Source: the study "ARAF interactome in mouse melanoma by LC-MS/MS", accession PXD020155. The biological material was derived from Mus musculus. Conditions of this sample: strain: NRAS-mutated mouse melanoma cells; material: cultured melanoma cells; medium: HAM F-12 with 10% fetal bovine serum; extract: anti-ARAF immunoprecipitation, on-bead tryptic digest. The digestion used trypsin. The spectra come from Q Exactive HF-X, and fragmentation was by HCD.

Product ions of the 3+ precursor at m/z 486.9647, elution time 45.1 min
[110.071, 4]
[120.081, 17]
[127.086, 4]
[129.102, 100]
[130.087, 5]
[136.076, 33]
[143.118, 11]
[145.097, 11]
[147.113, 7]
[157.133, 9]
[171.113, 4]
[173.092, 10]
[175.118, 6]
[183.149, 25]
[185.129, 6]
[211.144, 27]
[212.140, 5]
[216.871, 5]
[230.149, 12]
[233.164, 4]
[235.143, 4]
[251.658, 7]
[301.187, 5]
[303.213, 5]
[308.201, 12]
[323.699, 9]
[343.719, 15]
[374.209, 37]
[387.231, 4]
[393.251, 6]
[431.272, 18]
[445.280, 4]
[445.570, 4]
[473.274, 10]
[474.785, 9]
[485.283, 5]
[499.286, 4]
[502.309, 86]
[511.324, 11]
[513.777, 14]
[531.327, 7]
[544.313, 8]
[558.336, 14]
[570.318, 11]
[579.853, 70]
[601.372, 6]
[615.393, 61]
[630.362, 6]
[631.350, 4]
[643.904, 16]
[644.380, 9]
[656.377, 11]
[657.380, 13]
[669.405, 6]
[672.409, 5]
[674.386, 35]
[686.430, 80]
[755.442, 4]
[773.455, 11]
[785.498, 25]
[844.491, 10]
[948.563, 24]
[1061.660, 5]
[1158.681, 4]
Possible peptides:
- ATKPLYVALAQRK: confident, 99%
Precursor error: +0.3 ppm
Intensity explained: 85%
Bond coverage: 11 of 12
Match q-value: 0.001
Measured neutral mass: 1457.872 Da
Residues whose order the peaks leave open: A1-T2
Matched peaks: y(1)-H2O 129.102 | y(1)-NH3 130.087 | Imm-Y 136.076 | VA-CO internal 143.118 | a(2) 145.097 | y(1) 147.113 | AL-CO internal 157.133 | VA internal 171.113 | b(2) 173.092 | PL-CO internal 183.149 | AL internal 185.129 | PL internal 211.144 | TK-H2O internal 212.140 | TK internal 230.149 | y(4)++ 251.658 | b(3) 301.187 | y(2) 303.213 | y(5)++ 308.201 | y(6)++ 343.719 | PLY internal 374.209 | b(7)++ 387.231 | y(7)++ 393.251 | y(3) 431.272 | PLYV internal 473.274 | y(8)++ 474.785 | y(4)-NH3 485.283 | y(4) 502.309 | b(5) 511.324 | y(9)++ 531.327 | PLYVA internal 544.313 | y(10)++ 579.853 | y(5) 615.393 | y(11)++ 643.904 | b(6)-H2O 656.377 | y(6)-NH3 669.405 | b(6) 674.386 | y(6) 686.430 | b(7)-H2O 755.442 | b(7) 773.455 | y(7) 785.498 | b(8) 844.491 | y(8) 948.563